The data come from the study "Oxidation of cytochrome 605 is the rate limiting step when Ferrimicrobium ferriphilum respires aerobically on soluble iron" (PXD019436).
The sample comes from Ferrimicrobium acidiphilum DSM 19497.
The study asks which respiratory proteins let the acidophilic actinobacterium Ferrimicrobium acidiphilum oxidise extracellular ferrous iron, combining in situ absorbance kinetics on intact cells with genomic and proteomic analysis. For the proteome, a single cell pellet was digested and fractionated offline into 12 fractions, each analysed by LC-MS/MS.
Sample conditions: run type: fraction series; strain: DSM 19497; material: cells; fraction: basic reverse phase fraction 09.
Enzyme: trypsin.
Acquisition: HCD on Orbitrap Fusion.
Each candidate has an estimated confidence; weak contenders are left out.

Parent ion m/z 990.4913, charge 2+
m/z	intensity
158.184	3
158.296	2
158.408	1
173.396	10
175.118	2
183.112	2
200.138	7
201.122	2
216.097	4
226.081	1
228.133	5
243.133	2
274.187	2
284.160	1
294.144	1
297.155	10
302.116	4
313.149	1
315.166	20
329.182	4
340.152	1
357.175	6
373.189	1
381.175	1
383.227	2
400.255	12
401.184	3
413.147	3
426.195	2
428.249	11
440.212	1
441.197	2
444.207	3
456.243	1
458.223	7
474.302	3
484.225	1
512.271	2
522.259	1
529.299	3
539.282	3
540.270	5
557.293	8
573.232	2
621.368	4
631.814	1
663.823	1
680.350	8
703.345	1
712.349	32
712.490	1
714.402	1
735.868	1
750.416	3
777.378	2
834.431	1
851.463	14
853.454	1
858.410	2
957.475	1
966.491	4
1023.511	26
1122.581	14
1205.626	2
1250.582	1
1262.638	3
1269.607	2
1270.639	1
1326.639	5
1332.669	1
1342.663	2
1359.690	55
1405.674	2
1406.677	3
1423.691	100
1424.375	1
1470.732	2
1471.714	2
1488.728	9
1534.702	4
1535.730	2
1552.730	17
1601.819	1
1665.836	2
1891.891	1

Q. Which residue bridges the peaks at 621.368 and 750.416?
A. The peaks are 129.048 apart, matching glutamate (E) with residue mass 129.043.

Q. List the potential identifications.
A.
* VTNIEPGM[+15.9949]VGDTEFSLVR, probability 99%

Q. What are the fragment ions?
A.
* 175.118 = y1
* 183.112 = b2-H2O
* 200.138 = internal-NI-CO
* 201.122 = b2
* 216.097 = internal-TN
* 228.133 = internal-NI
* 243.133 = internal-IE
* 274.187 = y2
* 297.155 = b3-H2O
* 302.116 = internal-PGM[+15.9949]
* 315.166 = b3
* 329.182 = internal-TNI
* 357.175 = internal-NIE
* 400.255 = a4
* 401.184 = internal-PGM[+15.9949]V
* 428.249 = b4
* 458.223 = internal-TNIE
* 474.302 = y4
* 529.299 = a5
* 539.282 = b5-H2O
* 540.270 = b5-NH3
* 557.293 = b5
* 573.232 = internal-PGM[+15.9949]VGD
* 621.368 = y5
* 663.823 = y12^2
* 680.350 = y13-CH4SO^2
* 703.345 = y13-H2O^2
* 712.349 = y13^2
* 750.416 = y6
* 834.431 = y7-NH3
* 851.463 = y7
* 858.410 = b8
* 957.475 = b9
* 966.491 = y8
* 1023.511 = y9
* 1122.581 = y10
* 1262.638 = y12-CH4SO
* 1269.607 = y11
* 1326.639 = y12
* 1359.690 = y13-CH4SO
* 1405.674 = y13-H2O
* 1406.677 = y13-NH3
* 1423.691 = y13
* 1488.728 = y14-CH4SO
* 1552.730 = y14
* 1601.819 = y15-CH4SO

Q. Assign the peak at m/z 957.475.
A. The peak at m/z 957.475 comes from b9, that is, the first 9 residues (VTNIEPGMV), charge 1+.

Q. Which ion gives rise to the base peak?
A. The identity of the m/z 1423.691 peak is y13: the last 13 residues (PGMVGDTEFSLVR), charge 1+.